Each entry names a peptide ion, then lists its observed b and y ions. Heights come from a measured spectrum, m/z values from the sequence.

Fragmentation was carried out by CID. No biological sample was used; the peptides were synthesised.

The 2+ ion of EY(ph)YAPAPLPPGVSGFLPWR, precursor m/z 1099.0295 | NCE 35
458.2510|11 <y3>
536.1429|2 <b3>
571.3351|1 <y4>
606.8298|3 <y11(2+)>
607.1800|5 <b4>
704.2327|2 <b5>
718.4035|2 <y5>
747.4168|1 <y14(2+)>
775.2698|11 <b6>
795.9432|5 <y15(2+)>
831.4617|9 <y16(2+)>
862.4570|7 <y7>
872.3226|3 <b7>
961.5254|2 <y8>
985.4067|49 <b8>
1018.5469|6 <y9>
1034.5083|10 <y18(2+)>
1082.4595|7 <b9>
1115.5996|5 <y10>
1179.5122|1 <b10>
1212.6523|100 <y11>
1325.7365|2 <y12>
1335.6021|5 <b12>
1422.6342|30 <b13>
1479.6555|1 <b14>
1493.8263|2 <y14>
1590.8792|15 <y15>
1661.9163|4 <y16>
1739.8081|11 <b16>

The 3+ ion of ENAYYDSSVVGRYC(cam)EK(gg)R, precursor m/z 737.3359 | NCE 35
315.1299|1 <b3>
417.2568|3 <y2>
513.2509|3 <y6(2+)>
541.7617|21 <y7(2+)>
591.2958|11 <y8(2+)>
641.2566|5 <b5>
671.3071|1 <b12(2+)>
684.3461|7 <y10(2+)>
706.3301|2 <y4>
727.8621|7 <y11(2+)>
785.3755|61 <y12(2+)>
866.9072|100 <y13(2+)>
869.3934|2 <y5>
948.4389|18 <y14(2+)>
983.9575|8 <y15(2+)>

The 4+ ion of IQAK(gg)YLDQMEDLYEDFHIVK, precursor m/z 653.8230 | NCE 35
242.1499|5 <b2>
313.1870|2 <b3>
359.2653|1 <y3>
416.2398|3 <b6(2+)>
473.7533|4 <b7(2+)>
496.3242|1 <y4>
525.7664|3 <y8(2+)>
537.7825|2 <b8(2+)>
555.3250|2 <b4>
556.2642|3 <y13(3+)>
582.3084|2 <y9(2+)>
594.6066|3 <y14(3+)>
603.3028|2 <b9(2+)>
632.3012|3 <y15(3+)>
639.8219|3 <y10(2+)>
643.3926|1 <y5>
686.6557|2 <y16(3+)>
704.3432|8 <y11(2+)>
718.3882|3 <b5>
725.3376|1 <b11(2+)>
752.0089|1 <b17(3+)>
758.4196|3 <y6>
767.3683|11 <y17(3+)>
769.8634|8 <y12(2+)>
781.8796|1 <b12(2+)>
791.0474|100 <y18(3+)>
822.7264|2 <b19(3+)>
831.4723|2 <b6>
833.8927|6 <y13(2+)>
887.4622|4 <y7>
891.4062|10 <y14(2+)>
946.4993|2 <b7>
947.9482|4 <y15(2+)>
1029.4799|3 <y16(2+)>
1050.5255|2 <y8>

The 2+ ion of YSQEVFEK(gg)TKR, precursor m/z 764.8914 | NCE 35
251.1026|1 <b2>
303.2139|4 <y2>
379.1612|3 <b3>
404.2616|11 <y3>
461.7589|3 <y6(2+)>
508.2038|12 <b4>
511.2931|4 <y7(2+)>
563.2642|1 <b8(2+)>
575.8144|6 <y8(2+)>
607.2722|6 <b5>
613.7880|2 <b9(2+)>
639.8437|18 <y9(2+)>
646.3995|30 <y4>
683.3597|37 <y10(2+)>
754.3406|1 <b6>
775.4421|27 <y5>
883.3832|2 <b7>
922.5105|100 <y6>
1021.5789|44 <y7>
1125.5211|5 <b8>
1150.6215|22 <y8>
1226.5688|3 <b9>
1278.6801|3 <y9>
1354.6637|5 <b10>

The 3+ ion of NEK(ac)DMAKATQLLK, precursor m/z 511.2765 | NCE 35
244.0928|8 <b2>
401.2633|5 <y7(2+)>
414.1983|3 <b3>
430.2025|2 <b7(2+)>
436.7818|4 <y8(2+)>
465.7211|2 <b8(2+)>
501.3395|6 <y4>
502.3021|18 <y9(2+)>
529.2253|3 <b4>
559.8156|18 <y10(2+)>
602.3872|3 <y5>
636.8163|1 <b11(2+)>
644.8683|100 <y11(2+)>
673.4243|7 <y6>
693.3583|1 <b12(2+)>
709.3896|19 <y12(2+)>
731.3029|4 <b6>

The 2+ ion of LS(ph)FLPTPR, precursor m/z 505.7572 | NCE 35
175.1190|1 <y1>
272.1717|8 <y2>
281.0897|6 <b2>
365.7159|2 <y6(2+)>
373.2194|4 <y3>
428.1581|9 <b3>
449.2151|2 <y7(2+)>
470.2722|100 <y4>
541.2422|33 <b4>
583.3562|7 <y5>
730.4246|10 <y6>
739.3426|3 <b6>
897.4230|2 <y7>

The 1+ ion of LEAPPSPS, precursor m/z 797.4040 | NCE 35
387.1874|2 <y4>
484.2402|100 <y5>
555.2773|31 <y6>
595.3086|28 <b6>
684.3199|3 <y7>
692.3614|1 <b7>

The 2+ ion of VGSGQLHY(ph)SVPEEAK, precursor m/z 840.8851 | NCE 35
244.1292|1 <b3>
340.1797|1 <b7(2+)>
347.1925|10 <y3>
380.1978|1 <y7(2+)>
429.2092|2 <b5>
461.6946|1 <b8(2+)>
476.2351|4 <y4>
501.7126|2 <y8(2+)>
542.2933|3 <b6>
570.2421|5 <y9(2+)>
573.2878|100 <y5>
603.2712|2 <b11(2+)>
626.7841|3 <y10(2+)>
667.7925|6 <b12(2+)>
672.3563|13 <y6>
679.3522|14 <b7>
690.8134|5 <y11(2+)>
719.3242|22 <y12(2+)>
732.3138|4 <b13(2+)>
759.3883|27 <y7>
762.8401|31 <y13(2+)>
767.8323|7 <b14(2+)>
791.3509|34 <y14(2+)>
922.3818|18 <b8>
1002.4180|19 <y8>
1009.4139|12 <b9>
1108.4823|87 <b10>
1139.4769|22 <y9>
1205.5350|2 <b11>
1252.5609|11 <y10>
1334.5776|12 <b12>
1437.6410|2 <y12>
1463.6202|17 <b13>
1534.6573|7 <b14>

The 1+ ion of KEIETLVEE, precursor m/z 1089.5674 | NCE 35
371.2289|3 <b3>
500.2715|7 <b4>
601.3192|7 <b5>
714.4033|37 <b6>
719.3458|1 <y6>
813.4716|100 <b7>
832.4299|2 <y7>
942.5142|73 <b8>
961.4724|1 <y8>

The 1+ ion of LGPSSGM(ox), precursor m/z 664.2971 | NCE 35
223.0747|2 <y2>
310.1067|8 <y3>
355.1976|2 <b4>
397.1388|2 <y4>
442.2296|11 <b5>
494.1915|100 <y5>
499.2511|12 <b6>
551.2130|14 <y6>

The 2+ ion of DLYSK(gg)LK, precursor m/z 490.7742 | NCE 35
147.1128|2 <y1>
229.1183|28 <b2>
260.1969|9 <y2>
376.7187|23 <y5(2+)>
392.1816|12 <b3>
433.2607|15 <y6(2+)>
479.2137|4 <b4>
502.3347|10 <y3>
589.3668|50 <y4>
721.3515|5 <b5>
752.4301|100 <y5>
834.4356|8 <b6>

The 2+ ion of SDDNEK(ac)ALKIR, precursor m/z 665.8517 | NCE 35
203.0663|1 <b2>
288.2030|24 <y2>
300.7132|2 <y5(2+)>
318.0932|3 <b3>
366.1458|3 <b6(2+)>
385.7660|5 <y6(2+)>
416.2980|34 <y3>
432.1361|3 <b4>
450.2873|4 <y7(2+)>
458.2064|2 <b8(2+)>
507.3087|58 <y8(2+)>
522.2538|1 <b9(2+)>
529.3820|27 <y4>
561.1787|9 <b5>
564.8222|100 <y9(2+)>
600.4191|41 <y5>
622.3357|11 <y10(2+)>
731.2842|6 <b6>
770.5247|34 <y6>
802.3214|6 <b7>
899.5673|15 <y7>
915.4054|10 <b8>
1013.6102|5 <y8>
1043.5004|3 <b9>
1128.6372|3 <y9>
1156.5845|13 <b10>

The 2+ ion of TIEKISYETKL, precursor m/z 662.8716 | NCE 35
215.1390|6 <b2>
260.1969|3 <y2>
293.1840|3 <b5(2+)>
327.1789|2 <y5(2+)>
336.7000|2 <b6(2+)>
344.1816|6 <b3>
361.2445|13 <y3>
370.6949|35 <y6(2+)>
418.2316|2 <b7(2+)>
427.2369|5 <y7(2+)>
472.2766|10 <b4>
482.7529|2 <b8(2+)>
490.2871|8 <y4>
491.2844|5 <y8(2+)>
533.2768|3 <b9(2+)>
555.8057|22 <y9(2+)>
585.3607|28 <b5>
597.3243|14 <b10(2+)>
612.3477|18 <y10(2+)>
653.3505|100 <y5>
672.3926|6 <b6>
740.3825|22 <y6>
835.4560|7 <b7>
853.4666|19 <y7>
964.4986|17 <b8>
981.5615|19 <y8>
1065.5463|9 <b9>
1110.6041|16 <y9>
1193.6412|1 <b10>

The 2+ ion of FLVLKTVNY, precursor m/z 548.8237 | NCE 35
182.0812|4 <y1>
261.1598|44 <b2>
296.1241|9 <y2>
360.2282|21 <b3>
418.7475|4 <y7(2+)>
458.2867|4 <b8(2+)>
473.3122|10 <b4>
496.2402|5 <y4>
601.4072|3 <b5>
624.3351|21 <y5>
702.4549|2 <b6>
737.4192|52 <y6>
801.5233|15 <b7>
836.4876|100 <y7>
915.5662|17 <b8>
949.5717|2 <y8>